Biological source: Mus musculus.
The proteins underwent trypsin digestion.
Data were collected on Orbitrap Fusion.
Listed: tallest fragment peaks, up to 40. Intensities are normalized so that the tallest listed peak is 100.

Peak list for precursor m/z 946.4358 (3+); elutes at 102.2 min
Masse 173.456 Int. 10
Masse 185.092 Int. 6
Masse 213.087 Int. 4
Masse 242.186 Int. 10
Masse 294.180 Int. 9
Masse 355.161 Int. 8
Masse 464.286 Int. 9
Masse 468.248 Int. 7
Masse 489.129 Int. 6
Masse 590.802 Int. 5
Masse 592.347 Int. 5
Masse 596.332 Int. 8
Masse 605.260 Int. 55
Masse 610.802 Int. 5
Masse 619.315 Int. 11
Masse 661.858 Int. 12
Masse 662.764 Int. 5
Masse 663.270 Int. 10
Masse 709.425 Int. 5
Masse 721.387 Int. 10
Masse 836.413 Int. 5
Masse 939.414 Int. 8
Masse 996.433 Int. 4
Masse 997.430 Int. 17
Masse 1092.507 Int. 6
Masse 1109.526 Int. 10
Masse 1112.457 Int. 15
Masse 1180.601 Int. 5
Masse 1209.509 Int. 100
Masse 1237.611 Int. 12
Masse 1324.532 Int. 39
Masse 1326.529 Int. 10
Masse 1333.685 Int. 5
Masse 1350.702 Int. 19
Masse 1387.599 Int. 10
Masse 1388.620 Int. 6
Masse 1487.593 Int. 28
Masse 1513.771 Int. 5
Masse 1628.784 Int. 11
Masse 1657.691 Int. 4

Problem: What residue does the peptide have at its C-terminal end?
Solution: Lysine, i.e. K.

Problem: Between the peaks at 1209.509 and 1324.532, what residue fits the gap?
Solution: With a residue mass of 115.027, aspartate (D) matches the gap of 115.023.

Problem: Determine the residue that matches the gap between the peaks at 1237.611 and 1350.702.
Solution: The step is 113.091; leucine or isoleucine (L/I) has residue mass 113.084 and matches it.

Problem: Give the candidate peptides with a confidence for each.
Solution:
1. IKPEGAIQNNDGLYDPDC(cm)DEQGLFK (secure, 99%)

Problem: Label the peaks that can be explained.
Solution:
| m/z | ion |
|---|---|
| 294.18 | y2 +FK |
| 464.29 | y4 +GL |
| 592.35 | y5 +Q |
| 721.39 | y6 +E |
| 836.41 | y7 +D |
| 997.43 | y8 +C(cm) |
| 1112.46 | y9 +D |
| 1209.51 | y10 +P |
| 605.26 | y10++ |
| 1324.53 | y11 +D |
| 662.76 | y11++ |
| 1487.59 | y12 +Y |
| 1657.69 | y14 +GL |
| 242.19 | b2 +IK |
| 596.33 | b6 |
| 709.43 | b7 +I |
| 1180.60 | b11 |
| 590.80 | b11++ |
| 1237.61 | b12 +G |
| 619.32 | b12++ |
| 1350.70 | b13 +L |
| 1513.77 | b14 +Y |
| 1628.78 | b15 +D |
| 610.80 | b12-NH3++ |
| 1333.69 | b13-NH3 |
| 185.09 | int DP-CO |
| 213.09 | int DP |
| 355.16 | int PEGA |
| 468.25 | int PEGAI |
| 489.13 | int DPDC(cm) |

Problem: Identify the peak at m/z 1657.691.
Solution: The ion y14 gives the peak at m/z 1657.691; it corresponds to the last 14 residues (GLYDPDCDEQGLFK), charge 1+.

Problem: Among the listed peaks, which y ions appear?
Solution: y2, y4, y5, y6, y7, y8, y9, y10, y11, y12 and y14.

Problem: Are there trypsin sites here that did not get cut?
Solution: Zero.

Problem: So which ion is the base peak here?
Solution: The annotation at m/z 1209.509 is y10, which stands for the last 10 residues (PDCDEQGLFK), charge 1+.